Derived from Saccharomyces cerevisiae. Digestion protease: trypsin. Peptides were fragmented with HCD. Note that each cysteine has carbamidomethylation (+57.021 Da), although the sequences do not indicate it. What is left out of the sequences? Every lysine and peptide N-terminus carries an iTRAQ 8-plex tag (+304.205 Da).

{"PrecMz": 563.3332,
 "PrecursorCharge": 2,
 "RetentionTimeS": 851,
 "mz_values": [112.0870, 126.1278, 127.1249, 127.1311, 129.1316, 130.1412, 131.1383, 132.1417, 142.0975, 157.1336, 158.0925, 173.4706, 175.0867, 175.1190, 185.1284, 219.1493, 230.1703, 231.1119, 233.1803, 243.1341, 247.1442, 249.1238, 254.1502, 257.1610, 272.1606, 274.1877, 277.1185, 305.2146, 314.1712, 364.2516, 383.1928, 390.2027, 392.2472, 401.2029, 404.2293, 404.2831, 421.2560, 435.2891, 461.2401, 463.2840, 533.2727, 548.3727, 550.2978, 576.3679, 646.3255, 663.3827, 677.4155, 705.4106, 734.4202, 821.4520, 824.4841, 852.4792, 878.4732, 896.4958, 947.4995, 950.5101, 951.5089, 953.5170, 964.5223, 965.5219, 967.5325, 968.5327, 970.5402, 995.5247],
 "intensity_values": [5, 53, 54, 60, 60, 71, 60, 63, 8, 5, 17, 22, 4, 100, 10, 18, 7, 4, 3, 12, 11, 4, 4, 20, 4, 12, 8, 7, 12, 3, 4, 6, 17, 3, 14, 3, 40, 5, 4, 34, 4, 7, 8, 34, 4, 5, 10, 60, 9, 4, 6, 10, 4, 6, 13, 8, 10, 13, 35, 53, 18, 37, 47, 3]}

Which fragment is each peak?
112.0870,R-NH3 immonium
158.0925,y1-NH3
175.1190,y1
257.1610,y2-NH3
274.1877,y2
305.2146,intact tag
314.1712,int(ALE)
364.2516,a1
390.2027,int(LEF)
392.2472,b1
404.2293,y3-NH3
421.2560,y3
435.2891,a2
461.2401,int(ALEF)
463.2840,b2
533.2727,y4-NH3
548.3727,a3
550.2978,y4
576.3679,b3
663.3827,y5
677.4155,a4
705.4106,b4
734.4202,y6
824.4841,a5
852.4792,b5

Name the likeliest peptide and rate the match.
  SALEFVR (99%)

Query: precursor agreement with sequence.
Since the calculated m/z is 563.3321, the error works out to +1.9 ppm.